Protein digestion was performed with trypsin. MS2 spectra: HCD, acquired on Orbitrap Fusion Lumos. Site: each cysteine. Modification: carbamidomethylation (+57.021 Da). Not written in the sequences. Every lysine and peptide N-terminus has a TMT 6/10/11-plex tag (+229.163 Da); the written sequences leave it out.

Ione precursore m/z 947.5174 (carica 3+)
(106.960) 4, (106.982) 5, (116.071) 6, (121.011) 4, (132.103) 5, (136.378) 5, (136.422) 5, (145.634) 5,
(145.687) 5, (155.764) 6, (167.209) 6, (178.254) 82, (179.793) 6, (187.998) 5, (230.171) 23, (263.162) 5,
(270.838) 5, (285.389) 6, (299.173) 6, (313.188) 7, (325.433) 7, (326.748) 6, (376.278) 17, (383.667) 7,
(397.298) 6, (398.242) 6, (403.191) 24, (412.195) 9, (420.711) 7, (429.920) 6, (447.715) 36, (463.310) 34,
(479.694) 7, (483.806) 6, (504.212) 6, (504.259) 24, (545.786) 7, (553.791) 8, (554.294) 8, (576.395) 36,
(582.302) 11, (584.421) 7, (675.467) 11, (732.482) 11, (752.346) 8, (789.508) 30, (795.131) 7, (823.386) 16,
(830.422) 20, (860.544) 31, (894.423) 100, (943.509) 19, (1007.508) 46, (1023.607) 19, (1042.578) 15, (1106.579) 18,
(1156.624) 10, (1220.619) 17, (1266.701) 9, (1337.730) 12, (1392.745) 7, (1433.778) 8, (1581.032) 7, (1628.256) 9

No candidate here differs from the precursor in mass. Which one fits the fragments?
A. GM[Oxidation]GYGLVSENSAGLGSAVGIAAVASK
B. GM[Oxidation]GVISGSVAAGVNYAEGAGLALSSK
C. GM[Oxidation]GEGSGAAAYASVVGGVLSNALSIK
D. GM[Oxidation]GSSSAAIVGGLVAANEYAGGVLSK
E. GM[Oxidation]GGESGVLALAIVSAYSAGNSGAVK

The answer is GM[Oxidation]GSSSAAIVGGLVAANEYAGGVLSK, option D. For the b and y ions, the match counts are 2 for A, 2 for B, 2 for C, 16 for D and 1 for E.

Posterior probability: 0.99
Fragment annotation: {"230.171": "cleaved tag", "376.278": "y1", "463.310": "y2", "576.395": "y3", "675.467": "y4", "732.482": "y5", "752.346": "b6", "789.508": "y6", "823.386": "b7", "830.422": "b8-CH4SO", "860.544": "y7", "894.423": "b8", "943.509": "b9-CH4SO", "1007.508": "b9", "1023.607": "y8", "1042.578": "b10-CH4SO", "1106.579": "b10", "1156.624": "b12-CH4SO", "1220.619": "b12", "1266.701": "y10", "1337.730": "y11"}